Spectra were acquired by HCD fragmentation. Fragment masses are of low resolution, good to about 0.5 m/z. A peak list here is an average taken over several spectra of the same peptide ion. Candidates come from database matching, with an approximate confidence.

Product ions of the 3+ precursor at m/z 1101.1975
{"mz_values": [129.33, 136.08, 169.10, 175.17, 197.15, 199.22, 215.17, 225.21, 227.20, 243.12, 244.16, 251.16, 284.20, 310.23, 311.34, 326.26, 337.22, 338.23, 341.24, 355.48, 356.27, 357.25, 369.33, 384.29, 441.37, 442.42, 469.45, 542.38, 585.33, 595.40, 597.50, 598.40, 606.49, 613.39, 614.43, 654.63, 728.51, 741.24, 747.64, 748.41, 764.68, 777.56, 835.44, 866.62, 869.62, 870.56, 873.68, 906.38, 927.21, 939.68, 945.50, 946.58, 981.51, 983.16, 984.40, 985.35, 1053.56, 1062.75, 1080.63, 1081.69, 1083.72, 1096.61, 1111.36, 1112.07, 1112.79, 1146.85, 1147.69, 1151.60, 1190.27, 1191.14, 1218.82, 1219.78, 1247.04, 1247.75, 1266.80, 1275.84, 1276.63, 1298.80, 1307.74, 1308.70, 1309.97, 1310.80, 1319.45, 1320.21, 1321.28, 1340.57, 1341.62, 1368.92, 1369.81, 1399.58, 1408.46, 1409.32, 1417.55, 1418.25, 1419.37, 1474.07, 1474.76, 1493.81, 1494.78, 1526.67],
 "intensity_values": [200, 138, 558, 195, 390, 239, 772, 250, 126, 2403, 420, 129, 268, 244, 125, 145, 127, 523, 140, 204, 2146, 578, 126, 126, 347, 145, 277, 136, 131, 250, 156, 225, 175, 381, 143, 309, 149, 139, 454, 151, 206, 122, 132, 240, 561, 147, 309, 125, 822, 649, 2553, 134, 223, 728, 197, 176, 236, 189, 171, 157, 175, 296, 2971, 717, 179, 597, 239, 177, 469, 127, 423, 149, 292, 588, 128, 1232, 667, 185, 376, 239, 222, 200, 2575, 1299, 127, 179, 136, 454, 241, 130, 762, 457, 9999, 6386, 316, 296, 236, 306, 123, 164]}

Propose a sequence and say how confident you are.
ELLIPVSGGGSAPGVDDEDADRASSASAALSSSGR
Probability: 99%

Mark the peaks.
{"1417.55": "y31++", "1111.36": "y23++ or b23++", "1319.45": "y29++", "945.50": "y31+++", "243.12": "b2", "356.27": "b3", "1275.84": "y28++", "927.21": "y19++", "357.25": "b3 isotope", "869.62": "y18++", "338.23": "b3-H2O", "1368.92": "y30++", "1218.82": "y26++", "1307.74": "y14", "1493.81": "y16", "1247.04": "y27++", "469.45": "b4", "225.21": "b2-H2O", "866.62": "b9", "1308.70": "y14 isotope", "1494.78": "y16 isotope"}

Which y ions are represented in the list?
y14, y16, y18, y19, y26, y27, y28, y29, y30 and y31.

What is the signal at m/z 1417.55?
That's y31++ at m/z 1417.55, in other words the last 31 residues (PVSGGGSAPGVDDEDADRASSASAALSSSGR), charge 2+.